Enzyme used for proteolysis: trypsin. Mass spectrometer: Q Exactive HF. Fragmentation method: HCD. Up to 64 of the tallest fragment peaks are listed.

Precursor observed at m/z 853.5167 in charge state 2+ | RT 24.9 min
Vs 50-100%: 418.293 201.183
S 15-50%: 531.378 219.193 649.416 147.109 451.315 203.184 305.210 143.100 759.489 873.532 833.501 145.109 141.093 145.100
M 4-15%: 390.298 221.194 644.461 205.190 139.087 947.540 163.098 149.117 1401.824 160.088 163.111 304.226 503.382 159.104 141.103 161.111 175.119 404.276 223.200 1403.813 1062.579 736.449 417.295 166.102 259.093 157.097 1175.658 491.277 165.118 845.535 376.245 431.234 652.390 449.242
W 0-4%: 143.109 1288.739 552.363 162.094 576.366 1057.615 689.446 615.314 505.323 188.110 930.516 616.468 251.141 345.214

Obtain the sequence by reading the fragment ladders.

The precursor m/z of 853.5167 at charge 2+ translates to a neutral mass of 1705.019 Da.

y series read C-terminus first; origin at water plus a proton (19.018):
y1 451.315: +432.297 = K(+304.21)
y2 552.363: +101.048 = T
y3 649.416: +97.053 = P
y4 736.449: +87.033 = S
y5 833.501: +97.052 = P
y6 947.540: +114.039 = N
y7 1062.579: +115.039 = D
y8 1175.658: +113.079 = L/I
y9 1288.739: +113.081 = L/I
Subtract the last y ion from the whole peptide (MH+): 417.29 = L/I with the terminal +304.21

Start at 1.007 (a proton) and follow the b series from the N-terminus:
b1 418.293: +417.286 = L/I with the terminal +304.21
b2 531.378: +113.085 = L/I
b3 644.461: +113.083 = L/I
b4 759.489: +115.028 = D
b5 873.532: +114.043 = N
b7 1057.615: +184.083 = maybe P + S; order not shown
Between the last b ion and the whole peptide (MH+ - H2O): 630.40 = a gap, left open

Sequence matched: (itraq8)-LILDNPSPTK(itraq8) (theoretical mass 1705.024 Da). The mass differences alone cannot distinguish L from I.

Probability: 0.99
Peaks accounted for:
  305.210 tag ion
  390.298 a1
  418.293 b1
  451.315 y1
  503.382 a2
  531.378 b2
  552.363 y2
  616.468 a3
  644.461 b3
  649.416 y3
  736.449 y4
  759.489 b4
  833.501 y5
  845.535 a5
  873.532 b5
  930.516 y6-NH3
  947.540 y6
  1057.615 b7
  1062.579 y7
  1175.658 y8
  1288.739 y9